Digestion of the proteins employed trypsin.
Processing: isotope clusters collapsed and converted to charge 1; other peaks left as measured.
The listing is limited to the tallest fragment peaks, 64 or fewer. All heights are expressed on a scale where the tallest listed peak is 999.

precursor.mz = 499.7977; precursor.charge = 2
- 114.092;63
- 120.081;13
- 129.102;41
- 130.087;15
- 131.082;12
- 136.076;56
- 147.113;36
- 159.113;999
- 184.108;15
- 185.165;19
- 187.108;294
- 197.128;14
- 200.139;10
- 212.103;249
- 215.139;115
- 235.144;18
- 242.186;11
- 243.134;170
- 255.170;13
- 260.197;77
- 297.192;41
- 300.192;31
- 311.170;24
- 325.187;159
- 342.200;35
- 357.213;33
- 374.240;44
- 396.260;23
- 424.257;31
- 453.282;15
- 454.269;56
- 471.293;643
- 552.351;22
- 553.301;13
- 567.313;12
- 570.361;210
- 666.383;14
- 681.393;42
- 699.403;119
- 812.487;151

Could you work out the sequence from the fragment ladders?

The precursor's neutral mass is 997.581 Da, given m/z 499.7977 and charge 2+.

y ions in order from the C-terminus, measured from water plus a proton (19.018):
y1 147.113: +128.095 = K
y2 260.197: +113.084 = L/I
y3 374.240: +114.043 = N
y4 471.293: +97.053 = P
y5 570.361: +99.068 = V
y6 699.403: +129.042 = E
y7 812.487: +113.084 = L/I
Remaining mass between the last y ion and MH+: 186.10 = a gap, perhaps S + V

Reading from the N-terminal end, the b series starts at a proton (1.007):
b2 187.108: +186.101 = a gap, perhaps S + V
b3 300.192: +113.084 = L/I

Together the steps give [186.101]LEVPNLK, with each open stretch written as its mass. L = Leu or Ile.

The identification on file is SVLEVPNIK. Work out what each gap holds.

SV weighs 186.100, for the gap of 186.101.
The whole peptide comes to 997.581 Da, against 997.581 measured.

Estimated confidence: secure, 99%
Fragment matches: 147.113 is y1; 260.197 is y2; 374.240 is y3; 471.293 is y4; 570.361 is y5; 699.403 is y6; 812.487 is y7; 187.108 is b2; 300.192 is b3; 129.102 is y1-18; 130.087 is y1-17; 242.186 is y2-18; 357.213 is y3-17; 453.282 is y4-18; 454.269 is y4-17; 681.393 is y6-18; 159.113 is a2; 184.108 is int(PN-28); 197.128 is int(VP); 212.103 is int(PN); 215.139 is int(LE-28); 243.134 is int(LE); 311.170 is int(VPN); 325.187 is int(PNI); 342.200 is int(VLE); 424.257 is int(VPNI)